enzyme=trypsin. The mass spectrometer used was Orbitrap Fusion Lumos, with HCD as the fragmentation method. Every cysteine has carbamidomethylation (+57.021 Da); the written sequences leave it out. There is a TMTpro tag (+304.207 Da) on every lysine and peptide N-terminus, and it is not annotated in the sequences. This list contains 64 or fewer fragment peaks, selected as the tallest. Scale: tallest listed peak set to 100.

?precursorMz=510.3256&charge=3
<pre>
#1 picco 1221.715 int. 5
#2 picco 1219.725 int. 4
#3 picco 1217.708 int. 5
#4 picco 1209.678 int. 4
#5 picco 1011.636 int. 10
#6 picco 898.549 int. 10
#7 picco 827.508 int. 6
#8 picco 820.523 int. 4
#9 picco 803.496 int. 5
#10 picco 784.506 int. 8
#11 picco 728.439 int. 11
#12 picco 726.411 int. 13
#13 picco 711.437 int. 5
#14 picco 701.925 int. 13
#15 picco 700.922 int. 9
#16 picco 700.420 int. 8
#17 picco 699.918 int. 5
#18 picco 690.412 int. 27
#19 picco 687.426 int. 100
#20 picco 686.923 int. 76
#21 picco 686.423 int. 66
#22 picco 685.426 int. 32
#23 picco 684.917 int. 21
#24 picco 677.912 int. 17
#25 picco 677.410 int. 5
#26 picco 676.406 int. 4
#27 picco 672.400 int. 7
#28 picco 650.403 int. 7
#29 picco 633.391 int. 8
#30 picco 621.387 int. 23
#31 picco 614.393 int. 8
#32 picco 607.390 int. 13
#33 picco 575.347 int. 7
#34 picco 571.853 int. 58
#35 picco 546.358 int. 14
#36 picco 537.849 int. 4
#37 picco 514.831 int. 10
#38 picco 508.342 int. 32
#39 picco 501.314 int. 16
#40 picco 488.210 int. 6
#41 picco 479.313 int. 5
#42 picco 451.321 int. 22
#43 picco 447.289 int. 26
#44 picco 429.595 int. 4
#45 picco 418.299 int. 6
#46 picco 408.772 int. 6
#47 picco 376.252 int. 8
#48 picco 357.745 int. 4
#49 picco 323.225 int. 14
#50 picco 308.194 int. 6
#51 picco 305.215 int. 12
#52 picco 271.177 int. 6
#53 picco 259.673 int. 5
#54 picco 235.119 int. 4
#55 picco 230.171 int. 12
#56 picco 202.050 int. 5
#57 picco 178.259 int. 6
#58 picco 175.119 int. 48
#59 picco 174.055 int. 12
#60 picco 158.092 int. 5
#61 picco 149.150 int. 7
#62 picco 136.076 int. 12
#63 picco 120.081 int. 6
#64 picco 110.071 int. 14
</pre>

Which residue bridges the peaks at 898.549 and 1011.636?
Difference 113.087, in line with leucine or isoleucine (L/I) (residue mass 113.084).

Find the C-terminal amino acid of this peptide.
R, that is, arginine.

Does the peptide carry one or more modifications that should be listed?
Nope.

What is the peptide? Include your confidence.
- GRLNVLANVIR | high

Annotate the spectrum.
175.119 = y1, 501.314 = y4, 784.506 = y7, 898.549 = y8, 1011.636 = y9, 259.673 = b2(2+), 479.313 = b6(2+), 514.831 = b7(2+), 571.853 = b8(2+), 621.387 = b9(2+), 158.092 = y1-17, 271.177 = y2-17, 614.393 = b3-17, 728.439 = b4-17, 827.508 = b5-17, 305.215 = intact tag

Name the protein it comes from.
2-oxoglutarate dehydrogenase complex component E1 (Ogdh, Q60597), residues 313 to 323; the same sequence is also encoded elsewhere (other genes: 1).

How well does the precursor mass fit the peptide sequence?
Theoretical m/z 510.3251; mass error +1.0 ppm.

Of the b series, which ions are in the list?
b2, b6, b7, b8 and b9.